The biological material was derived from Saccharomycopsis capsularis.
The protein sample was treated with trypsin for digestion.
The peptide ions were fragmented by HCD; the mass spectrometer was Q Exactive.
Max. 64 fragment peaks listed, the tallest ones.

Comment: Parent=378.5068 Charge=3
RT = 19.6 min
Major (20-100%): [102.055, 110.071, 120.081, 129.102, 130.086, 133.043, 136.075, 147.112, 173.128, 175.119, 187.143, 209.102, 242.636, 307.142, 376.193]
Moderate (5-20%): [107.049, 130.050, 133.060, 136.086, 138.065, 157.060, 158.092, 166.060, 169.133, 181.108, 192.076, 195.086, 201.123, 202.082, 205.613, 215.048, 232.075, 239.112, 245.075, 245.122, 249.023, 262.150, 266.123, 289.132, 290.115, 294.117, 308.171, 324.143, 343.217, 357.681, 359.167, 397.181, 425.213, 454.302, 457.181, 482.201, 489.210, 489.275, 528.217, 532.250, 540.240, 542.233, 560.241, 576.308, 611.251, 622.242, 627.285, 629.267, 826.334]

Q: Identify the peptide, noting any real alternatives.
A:
* VAHGFDEAC(+57.02)K [0.99]

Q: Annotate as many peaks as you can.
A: 102.06: immonium E; 110.07: immonium H; 120.08: immonium F; 129.10: y1-H2O; 130.09: y1-NH3; 133.04: immonium C(cam); 147.11: y1; 266.12: int. AHG; 289.13: y2-H2O; 290.12: y2-NH3; 307.14: y2; 308.17: b3; 457.18: int. HGFD; 482.20: y8^2; 489.21: y4-H2O; 622.24: y5; 627.29: b6; 826.33: y7

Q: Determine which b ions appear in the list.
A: b3 and b6.